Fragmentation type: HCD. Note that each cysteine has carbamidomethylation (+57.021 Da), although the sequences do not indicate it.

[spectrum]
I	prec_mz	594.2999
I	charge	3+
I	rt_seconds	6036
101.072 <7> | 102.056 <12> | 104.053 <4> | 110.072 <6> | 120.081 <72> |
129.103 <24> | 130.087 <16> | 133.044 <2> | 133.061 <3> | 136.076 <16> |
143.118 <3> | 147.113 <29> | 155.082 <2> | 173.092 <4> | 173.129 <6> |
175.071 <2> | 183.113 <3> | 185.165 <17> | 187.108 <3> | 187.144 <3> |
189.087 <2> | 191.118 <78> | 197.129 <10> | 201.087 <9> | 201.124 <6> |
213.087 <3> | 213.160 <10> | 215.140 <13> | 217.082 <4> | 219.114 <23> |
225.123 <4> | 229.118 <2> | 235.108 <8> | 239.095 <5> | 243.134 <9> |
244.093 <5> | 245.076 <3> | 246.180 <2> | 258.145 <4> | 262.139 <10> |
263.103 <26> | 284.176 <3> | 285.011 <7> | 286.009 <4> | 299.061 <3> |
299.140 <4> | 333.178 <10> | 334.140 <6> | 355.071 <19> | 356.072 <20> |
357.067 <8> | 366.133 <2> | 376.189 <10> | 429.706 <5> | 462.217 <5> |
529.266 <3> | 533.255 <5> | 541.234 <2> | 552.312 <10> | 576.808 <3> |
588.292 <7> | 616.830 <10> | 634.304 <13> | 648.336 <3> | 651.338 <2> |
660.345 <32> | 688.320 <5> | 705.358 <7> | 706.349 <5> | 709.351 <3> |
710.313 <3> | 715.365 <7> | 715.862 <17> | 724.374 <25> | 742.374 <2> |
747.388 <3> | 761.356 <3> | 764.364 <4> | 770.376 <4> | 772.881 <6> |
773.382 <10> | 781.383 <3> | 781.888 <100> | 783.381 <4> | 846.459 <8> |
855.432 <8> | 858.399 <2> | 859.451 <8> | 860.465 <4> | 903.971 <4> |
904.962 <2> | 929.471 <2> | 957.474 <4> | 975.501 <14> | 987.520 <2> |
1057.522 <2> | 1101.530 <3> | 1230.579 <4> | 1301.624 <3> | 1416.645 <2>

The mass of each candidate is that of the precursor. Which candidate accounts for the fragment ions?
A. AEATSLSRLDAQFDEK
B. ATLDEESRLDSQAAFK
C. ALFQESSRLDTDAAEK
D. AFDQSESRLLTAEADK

Candidate D: AFDQSESRLLTAEADK. Ion types: b and y; matched: 3 for A, 6 for B, 4 for C and 16 for D.

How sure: 0.99
Peak identities: immonium Q 101.072, immonium E 102.056, immonium F 120.081, y1-H2O 129.103, y1-NH3 130.087, y1 147.113, internal-TA-H2O 155.082, internal-TA 173.092, internal-LT-CO 187.144, internal-SE-CO 189.087, a2 191.118, internal-LT-H2O 197.129, internal-AE 201.087, internal-LT 215.140, internal-SE 217.082, b2 219.114, internal-FD-CO 235.108, internal-DQ 244.093, y2 262.139, internal-FD 263.103, y3 333.178, b3 334.140, y4 462.217, y5 533.255, y10²⁺ 552.312, precursor-H2O³⁺ 588.292, y11²⁺ 616.830, y6 634.304, b12-H2O²⁺ 651.338, b12²⁺ 660.345, y13-H2O²⁺ 715.365, b13-H2O²⁺ 715.862, y13²⁺ 724.374, y7 747.388, y14-H2O²⁺ 772.881, y14-NH3²⁺ 773.382, y14²⁺ 781.888, y15²⁺ 855.432, y8 860.465